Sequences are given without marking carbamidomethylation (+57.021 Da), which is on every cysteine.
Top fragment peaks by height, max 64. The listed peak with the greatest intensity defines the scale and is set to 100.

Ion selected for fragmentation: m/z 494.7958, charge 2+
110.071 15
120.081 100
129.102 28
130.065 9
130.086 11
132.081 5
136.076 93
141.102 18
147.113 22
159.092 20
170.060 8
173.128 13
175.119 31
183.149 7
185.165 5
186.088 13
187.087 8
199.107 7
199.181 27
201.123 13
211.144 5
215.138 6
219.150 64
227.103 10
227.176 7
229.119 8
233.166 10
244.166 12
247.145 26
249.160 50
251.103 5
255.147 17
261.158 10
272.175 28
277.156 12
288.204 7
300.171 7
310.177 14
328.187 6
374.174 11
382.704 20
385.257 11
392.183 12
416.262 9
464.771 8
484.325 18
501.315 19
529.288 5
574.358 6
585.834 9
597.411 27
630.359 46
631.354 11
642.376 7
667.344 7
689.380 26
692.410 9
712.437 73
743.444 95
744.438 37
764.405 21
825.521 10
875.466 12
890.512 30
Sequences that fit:
* YLDLVIPR [secure, 99%]
Modifications: none; Molecular formula: C47H77N11O12; Monoisotopic mass: 987.5753 Da; Share of listed intensity explained: 31%; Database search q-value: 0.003; Neutral mass: 987.577 Da; Stretches of unproven order: none
Annotated peaks: 136.076 = imm. Y; 175.119 = y1; 249.160 = a2; 255.147 = y2-NH3; 272.175 = y2; 277.156 = b2; 328.187 = internal DLV; 374.174 = b3-H2O; 385.257 = y3; 392.183 = b3; 484.325 = y4; 597.411 = y5; 712.437 = y6; 825.521 = y7

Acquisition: Conditions of this sample: organism: Meandrina meandrites; material: coral nubbin (tissue with skeleton). The enzyme used for digestion was trypsin. Source instrument: Orbitrap Fusion Lumos.